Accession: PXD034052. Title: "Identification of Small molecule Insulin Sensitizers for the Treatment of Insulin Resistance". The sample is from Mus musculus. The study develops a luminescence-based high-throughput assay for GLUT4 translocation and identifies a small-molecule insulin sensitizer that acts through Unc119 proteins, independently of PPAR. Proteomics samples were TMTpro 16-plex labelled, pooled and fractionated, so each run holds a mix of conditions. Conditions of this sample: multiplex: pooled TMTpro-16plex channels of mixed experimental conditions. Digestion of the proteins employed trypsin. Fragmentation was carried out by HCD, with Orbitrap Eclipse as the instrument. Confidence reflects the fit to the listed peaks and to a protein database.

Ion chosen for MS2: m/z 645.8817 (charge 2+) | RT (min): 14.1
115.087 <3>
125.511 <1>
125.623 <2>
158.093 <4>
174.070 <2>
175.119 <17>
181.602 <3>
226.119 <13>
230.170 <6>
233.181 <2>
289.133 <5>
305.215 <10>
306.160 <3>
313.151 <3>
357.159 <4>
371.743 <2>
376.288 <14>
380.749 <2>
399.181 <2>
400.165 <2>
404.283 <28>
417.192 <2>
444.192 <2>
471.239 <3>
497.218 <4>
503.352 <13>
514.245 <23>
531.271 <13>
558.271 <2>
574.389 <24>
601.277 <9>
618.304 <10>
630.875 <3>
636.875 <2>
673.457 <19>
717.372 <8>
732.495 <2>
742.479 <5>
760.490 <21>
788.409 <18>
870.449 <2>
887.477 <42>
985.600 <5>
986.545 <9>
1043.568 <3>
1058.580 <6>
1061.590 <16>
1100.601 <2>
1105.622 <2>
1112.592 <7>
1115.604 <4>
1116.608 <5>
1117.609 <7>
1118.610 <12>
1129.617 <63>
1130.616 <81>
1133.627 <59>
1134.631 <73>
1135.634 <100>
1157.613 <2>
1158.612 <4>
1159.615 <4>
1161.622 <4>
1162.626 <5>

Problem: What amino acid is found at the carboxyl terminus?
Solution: The residue is arginine (R).

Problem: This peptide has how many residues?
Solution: Number of residues: 9.

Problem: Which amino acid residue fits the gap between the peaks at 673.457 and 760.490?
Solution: Observed 87.033, residue mass 87.032, matched to serine (S).

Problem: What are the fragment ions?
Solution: 175.119 (y1 +R); 306.160 (y2 +M); 531.271 (y4 +PQ); 618.304 (y5 +S); 717.372 (y6 +V); 788.409 (y7 +A); 887.477 (y8 +V); 404.283 (b1 +(tmtpro)-V); 503.352 (b2 +V); 574.389 (b3 +A); 673.457 (b4 +V); 760.490 (b5 +S); 985.600 (b7 +PQ); 158.093 (y1-NH3); 289.133 (y2-NH3); 417.192 (y3-NH3); 514.245 (y4-NH3); 601.277 (y5-NH3); 870.449 (y8-NH3); 742.479 (b5-H2O); 376.288 (a1); 732.495 (a5); 636.875 (precursor-H2O(2+)); 313.151 (int SPQ); 357.159 (int PQM); 444.192 (int SPQM); 305.215 (intact tag)

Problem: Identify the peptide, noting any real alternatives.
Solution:
  (tmtpro)-VVAVSPQMR - 99%

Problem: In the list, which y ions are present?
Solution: y1, y2, y4, y5, y6, y7 and y8.

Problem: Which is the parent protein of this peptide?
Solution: Transformation/transcription domain-associated protein (Trrap, Q80YV3), residues 2280 to 2288.